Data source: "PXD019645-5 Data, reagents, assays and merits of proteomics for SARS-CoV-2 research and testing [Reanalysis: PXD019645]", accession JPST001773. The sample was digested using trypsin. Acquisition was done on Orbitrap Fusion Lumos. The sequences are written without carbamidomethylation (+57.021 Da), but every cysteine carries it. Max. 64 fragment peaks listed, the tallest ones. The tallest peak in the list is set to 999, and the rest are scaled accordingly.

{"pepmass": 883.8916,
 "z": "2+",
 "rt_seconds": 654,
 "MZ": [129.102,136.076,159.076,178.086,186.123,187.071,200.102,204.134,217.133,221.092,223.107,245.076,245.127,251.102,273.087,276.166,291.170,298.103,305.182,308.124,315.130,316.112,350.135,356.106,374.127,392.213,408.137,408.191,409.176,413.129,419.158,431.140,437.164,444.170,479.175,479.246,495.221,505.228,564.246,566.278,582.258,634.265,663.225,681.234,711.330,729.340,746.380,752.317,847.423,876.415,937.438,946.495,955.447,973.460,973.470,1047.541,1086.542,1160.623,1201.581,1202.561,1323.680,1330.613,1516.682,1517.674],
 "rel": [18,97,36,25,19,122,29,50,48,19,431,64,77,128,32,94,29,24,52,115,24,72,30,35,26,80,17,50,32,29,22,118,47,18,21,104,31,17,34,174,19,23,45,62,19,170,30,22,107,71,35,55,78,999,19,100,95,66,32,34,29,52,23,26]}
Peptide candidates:
- SYGEEDIPFYSSSTGK, probability 99%
PTMs: none
Elemental formula: C78H111N17O30
Monoisotopic mass: 1765.7683 Da
Cleavages seen: 13 of 15
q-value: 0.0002
Observed mass: 1765.769 Da
Peak annotations:
204.134: y2
305.182: y3
392.213: y4
479.246: y5
566.278: y6
729.340: y7
876.415: y8
973.460: y9
1086.542: y10
1201.581: y11
1330.613: y12
1516.682: y14
251.102: b2
308.124: b3
437.164: b4
681.234: b6
129.102: y1-H2O
186.123: y2-H2O
711.330: y7-H2O
955.447: y9-H2O
419.158: b4-H2O
663.225: b6-H2O
223.107: a2
159.076: int TG
187.071: int GE
217.133: int PF-CO
221.092: int YG
245.076: int ED
245.127: int PF
298.103: int GEE-H2O
316.112: int GEE
350.135: int YGE
408.191: int PFY
431.140: int GEED
479.175: int YGEE
495.221: int PFYS
582.258: int PFYSS
136.076: imm Y
1517.674: y14 M+1